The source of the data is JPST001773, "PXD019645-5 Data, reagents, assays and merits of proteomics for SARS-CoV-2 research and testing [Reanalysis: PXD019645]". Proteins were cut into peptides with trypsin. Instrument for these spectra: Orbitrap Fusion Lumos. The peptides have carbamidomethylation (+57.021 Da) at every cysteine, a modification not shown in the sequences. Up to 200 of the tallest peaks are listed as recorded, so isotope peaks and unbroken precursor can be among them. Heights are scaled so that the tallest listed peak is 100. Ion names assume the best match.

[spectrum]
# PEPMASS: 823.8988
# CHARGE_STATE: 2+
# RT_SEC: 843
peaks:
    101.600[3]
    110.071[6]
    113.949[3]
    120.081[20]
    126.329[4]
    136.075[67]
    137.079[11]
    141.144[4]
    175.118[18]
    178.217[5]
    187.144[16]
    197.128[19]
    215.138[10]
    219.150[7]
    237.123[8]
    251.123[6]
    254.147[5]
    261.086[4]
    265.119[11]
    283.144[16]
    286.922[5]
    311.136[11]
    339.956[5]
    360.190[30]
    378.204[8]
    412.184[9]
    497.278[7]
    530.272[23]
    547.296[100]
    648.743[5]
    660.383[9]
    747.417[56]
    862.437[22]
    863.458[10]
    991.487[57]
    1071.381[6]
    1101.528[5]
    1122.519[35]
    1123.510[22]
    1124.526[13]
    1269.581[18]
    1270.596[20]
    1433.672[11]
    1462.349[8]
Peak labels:
* 175.12 = y(1) +R
* 547.30 = y(4) +PQF
* 660.38 = y(5) +I
* 747.42 = y(6) +S
* 862.44 = y(7) +D
* 991.49 = y(8) +E
* 1122.52 = y(9) +M
* 1269.58 = y(10) +F
* 215.14 = b(2) +IT
* 378.20 = b(3) +Y
* 530.27 = y(4)-17
* 197.13 = b(2)-18
* 360.19 = b(3)-18
* 187.14 = a(2)
* 237.12 = internal TY-28
* 265.12 = internal TY
* 283.14 = internal YF-28
* 311.14 = internal YF
* 412.18 = internal TYF
* 120.08 = imm F
* 136.08 = imm Y
* 137.08 = imm Y iso1
Peptide matches:
#1 ITYFMEDSIPQFR, very strong, 99%
Formula: C76H111N17O22S
Theoretical neutral mass: 1645.7810 Da
Error: +1.2 ppm
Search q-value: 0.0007
Precursor neutral mass: 1645.783 Da
Residues the ladder does not order: I1-T2, P10-F12